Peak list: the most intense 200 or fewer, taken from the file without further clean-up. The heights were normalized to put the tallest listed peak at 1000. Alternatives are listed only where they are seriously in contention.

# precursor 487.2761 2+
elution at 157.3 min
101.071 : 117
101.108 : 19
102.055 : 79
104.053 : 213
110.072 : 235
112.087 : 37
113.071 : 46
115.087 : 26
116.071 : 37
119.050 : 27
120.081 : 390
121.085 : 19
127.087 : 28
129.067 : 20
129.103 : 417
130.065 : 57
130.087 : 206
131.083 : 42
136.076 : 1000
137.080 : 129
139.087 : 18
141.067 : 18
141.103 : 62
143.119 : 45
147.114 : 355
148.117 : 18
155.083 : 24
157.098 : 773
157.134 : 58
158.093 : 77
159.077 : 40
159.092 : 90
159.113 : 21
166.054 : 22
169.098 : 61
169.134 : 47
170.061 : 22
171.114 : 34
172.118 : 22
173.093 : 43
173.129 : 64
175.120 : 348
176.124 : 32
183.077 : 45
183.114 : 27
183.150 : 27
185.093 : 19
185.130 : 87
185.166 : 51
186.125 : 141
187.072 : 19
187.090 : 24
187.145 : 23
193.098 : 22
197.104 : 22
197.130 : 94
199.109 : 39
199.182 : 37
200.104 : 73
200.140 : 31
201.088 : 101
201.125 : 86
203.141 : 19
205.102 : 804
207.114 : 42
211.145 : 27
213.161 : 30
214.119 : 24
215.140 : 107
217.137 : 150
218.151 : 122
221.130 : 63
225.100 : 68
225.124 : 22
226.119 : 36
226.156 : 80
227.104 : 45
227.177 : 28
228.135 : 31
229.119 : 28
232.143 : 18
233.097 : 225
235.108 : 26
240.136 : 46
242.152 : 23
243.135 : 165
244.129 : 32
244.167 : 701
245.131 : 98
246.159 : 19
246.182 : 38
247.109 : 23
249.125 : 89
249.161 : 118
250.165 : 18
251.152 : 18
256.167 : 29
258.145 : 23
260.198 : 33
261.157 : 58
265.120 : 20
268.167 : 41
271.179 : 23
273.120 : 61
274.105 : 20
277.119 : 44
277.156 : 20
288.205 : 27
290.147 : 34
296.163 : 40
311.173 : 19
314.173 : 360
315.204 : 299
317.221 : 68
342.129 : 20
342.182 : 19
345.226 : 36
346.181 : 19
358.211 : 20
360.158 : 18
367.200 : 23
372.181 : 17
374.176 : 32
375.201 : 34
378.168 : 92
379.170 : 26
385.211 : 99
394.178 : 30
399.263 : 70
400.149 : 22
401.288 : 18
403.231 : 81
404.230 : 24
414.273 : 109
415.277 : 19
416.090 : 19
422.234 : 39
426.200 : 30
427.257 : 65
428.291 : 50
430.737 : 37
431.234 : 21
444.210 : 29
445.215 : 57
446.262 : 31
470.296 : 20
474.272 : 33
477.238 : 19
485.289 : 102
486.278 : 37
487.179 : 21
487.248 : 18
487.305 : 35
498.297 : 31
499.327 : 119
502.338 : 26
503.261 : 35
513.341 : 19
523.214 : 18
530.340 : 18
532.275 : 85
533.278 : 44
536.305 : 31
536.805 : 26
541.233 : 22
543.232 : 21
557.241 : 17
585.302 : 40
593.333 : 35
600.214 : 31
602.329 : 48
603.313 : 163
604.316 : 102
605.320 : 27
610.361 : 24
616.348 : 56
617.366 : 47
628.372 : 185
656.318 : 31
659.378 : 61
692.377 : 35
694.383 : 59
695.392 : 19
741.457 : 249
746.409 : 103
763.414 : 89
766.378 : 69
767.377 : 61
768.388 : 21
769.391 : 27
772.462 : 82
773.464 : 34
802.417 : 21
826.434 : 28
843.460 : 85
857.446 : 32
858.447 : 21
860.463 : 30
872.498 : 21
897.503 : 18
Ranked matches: {"TMLEAIAPK": "confident, 99%"}
Mods: none; Calculated mass: 972.5314 Da; Intensity explained: 32%; Bond coverage: 8 of 8; Order not shown by the fragments: none
Matched peaks: 101.108 [Imm-K], 102.055 [Imm-E], 104.053 [Imm-M], 129.103 [y1-H2O], 130.087 [y1-NH3], 147.114 [y1], 148.117 [y1 isotope], 205.102 [a2], 226.156 [y2-H2O], 233.097 [b2], 244.167 [y2], 256.167 [int. AIA], 296.163 [int. LEA-H2O], 314.173 [int. LEA], 315.204 [y3], 346.181 [b3], 374.176 [int. MLE], 385.211 [int. EAIA], 427.257 [int. LEAI], 428.291 [y4], 445.215 [int. MLEA], 499.327 [y5], 610.361 [y6-H2O], 628.372 [y6], 741.457 [y7], 872.498 [y8]

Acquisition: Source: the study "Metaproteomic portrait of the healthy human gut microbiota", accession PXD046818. Sample details: organism: human gut metagenome; material: feces; clinical group: healthy. Proteolytic enzyme: trypsin. The mass spectrometer used was orbitrap, with HCD as the fragmentation method.